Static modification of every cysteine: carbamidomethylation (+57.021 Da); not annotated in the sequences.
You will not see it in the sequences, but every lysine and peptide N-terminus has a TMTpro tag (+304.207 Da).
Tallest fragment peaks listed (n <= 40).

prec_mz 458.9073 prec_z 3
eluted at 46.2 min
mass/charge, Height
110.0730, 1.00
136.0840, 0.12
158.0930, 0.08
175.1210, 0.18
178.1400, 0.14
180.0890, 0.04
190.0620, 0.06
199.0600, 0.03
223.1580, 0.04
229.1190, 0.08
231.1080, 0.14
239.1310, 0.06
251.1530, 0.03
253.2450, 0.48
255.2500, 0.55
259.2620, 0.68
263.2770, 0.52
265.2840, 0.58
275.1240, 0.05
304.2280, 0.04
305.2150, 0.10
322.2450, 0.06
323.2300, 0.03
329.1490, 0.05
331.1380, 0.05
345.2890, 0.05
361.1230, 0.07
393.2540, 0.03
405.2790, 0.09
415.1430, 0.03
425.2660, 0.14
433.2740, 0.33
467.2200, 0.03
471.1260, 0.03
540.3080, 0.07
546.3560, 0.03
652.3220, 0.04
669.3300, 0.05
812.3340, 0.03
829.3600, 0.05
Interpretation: QICEDHIR
Confidence: confident, 99%
Modifications: only the fixed ones | Formula: C51[13C]7H96N16[15N]2O18S | Calculated monoisotopic mass: 1373.7046 Da | Precursor mass error: -3.3 ppm | Matched intensity: 33% | Backbone bonds with an ion: 5 of 7 | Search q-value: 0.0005 | Precursor neutral mass: 1373.700 Da | Stretches of unproven order: E4-D5, H6-I7
Labelled peaks:
  110.0730 imm(H)
  158.0930 y1-NH3
  175.1210 y1
  305.2150 whole tag
  405.2790 a1
  425.2660 y3
  433.2740 b1
  546.3560 b2
  669.3300 y5
  812.3340 y6-NH3
  829.3600 y6

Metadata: Source organism: Cricetulus griseus. Protein digestion was performed with trypsin. Instrument used: timsTOF Pro.